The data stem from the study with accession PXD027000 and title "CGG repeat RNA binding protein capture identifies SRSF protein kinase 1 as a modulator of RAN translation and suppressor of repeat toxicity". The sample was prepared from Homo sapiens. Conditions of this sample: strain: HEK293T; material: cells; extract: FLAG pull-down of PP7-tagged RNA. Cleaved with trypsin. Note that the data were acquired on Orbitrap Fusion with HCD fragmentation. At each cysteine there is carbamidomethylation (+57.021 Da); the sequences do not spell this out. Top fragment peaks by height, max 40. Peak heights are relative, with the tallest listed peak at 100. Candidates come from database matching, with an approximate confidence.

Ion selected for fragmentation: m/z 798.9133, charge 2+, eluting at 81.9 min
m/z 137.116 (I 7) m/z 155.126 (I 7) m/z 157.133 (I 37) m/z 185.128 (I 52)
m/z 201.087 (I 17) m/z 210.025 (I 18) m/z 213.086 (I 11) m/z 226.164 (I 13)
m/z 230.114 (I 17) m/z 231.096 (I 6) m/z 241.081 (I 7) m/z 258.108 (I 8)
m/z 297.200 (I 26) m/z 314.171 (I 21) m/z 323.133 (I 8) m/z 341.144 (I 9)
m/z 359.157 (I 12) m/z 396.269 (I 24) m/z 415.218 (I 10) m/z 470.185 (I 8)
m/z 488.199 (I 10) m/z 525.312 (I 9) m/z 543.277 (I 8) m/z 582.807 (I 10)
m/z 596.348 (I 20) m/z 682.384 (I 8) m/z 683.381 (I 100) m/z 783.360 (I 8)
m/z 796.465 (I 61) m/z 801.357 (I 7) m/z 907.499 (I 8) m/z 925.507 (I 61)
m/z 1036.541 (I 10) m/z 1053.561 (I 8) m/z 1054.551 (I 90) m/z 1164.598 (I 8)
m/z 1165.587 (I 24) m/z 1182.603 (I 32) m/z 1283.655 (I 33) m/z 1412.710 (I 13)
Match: LAETQEEISAEVAAK(+8.01) [confident]
Modified residues: a heavy SILAC label on K15; Chemical formula: C61[13C]6H113N15[15N]2O27; Calculated mass: 1595.8134 Da; Precursor error: -0.8 ppm; Protein match: Putative RNA-binding protein Luc7-like 2 (LUC7L2, Q9Y383); Location: 108-122; Protein's organism: Homo sapiens
Explained peaks: 683.381 [y7]; 1054.551 [y10]; 796.465 [y8]; 925.507 [y9]; 185.128 [b2]; 157.133 [a2]; 1283.655 [y12]; 1182.603 [y11]; 297.200 [y3]; 396.269 [y4]; 1165.587 [y11-NH3]; 314.171 [b3]; 596.348 [y6]; 230.114 [internal-TQ]; 201.087 [internal-AE]; 226.164 [y2]; 1412.710 [y13]; 359.157 [internal-ETQ]; 213.086 [internal-ET-H2O]; 415.218 [b4]; 488.199 [internal-ETQE]; 582.807 [y11-H2O++]; 1036.541 [y10-H2O]; 525.312 [y5]; 341.144 [internal-ETQ-H2O]; 258.108 [internal-QE]; 907.499 [y9-H2O]; 543.277 [b5]; 1164.598 [y11-H2O]; 155.126 [y1]; 801.357 [b7]; 137.116 [y1-H2O]; 231.096 [internal-ET]